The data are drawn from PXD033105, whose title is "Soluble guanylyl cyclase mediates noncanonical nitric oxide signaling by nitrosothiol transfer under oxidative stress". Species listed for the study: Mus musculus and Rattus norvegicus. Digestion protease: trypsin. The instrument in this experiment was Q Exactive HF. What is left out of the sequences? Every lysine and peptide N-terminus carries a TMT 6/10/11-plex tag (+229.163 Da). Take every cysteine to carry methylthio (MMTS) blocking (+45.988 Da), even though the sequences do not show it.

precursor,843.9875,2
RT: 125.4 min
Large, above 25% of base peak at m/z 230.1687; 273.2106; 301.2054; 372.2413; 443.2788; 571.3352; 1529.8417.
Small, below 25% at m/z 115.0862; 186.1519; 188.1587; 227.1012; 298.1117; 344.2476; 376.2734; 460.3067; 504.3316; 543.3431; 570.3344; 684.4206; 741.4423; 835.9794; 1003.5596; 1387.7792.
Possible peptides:
1. AAAQLGAEELQK - secure
Molecular formula: C68[13C]8H129N17[15N]2O23
Monoisotopic mass: 1685.9718 Da
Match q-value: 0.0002
Protein: Golgin subfamily A member 2 (Golga2, Q62839)
Protein positions: 329-340
Species: Rattus norvegicus
Stretches of unproven order: A7-L10
What each peak is:
230.1687,whole tag
273.2106,a1
301.2054,b1
344.2476,a2
372.2413,b2
376.2734,y1
443.2788,b3
504.3316,y2
543.3431,a4
571.3352,b4
684.4206,b5
741.4423,b6
1003.5596,y7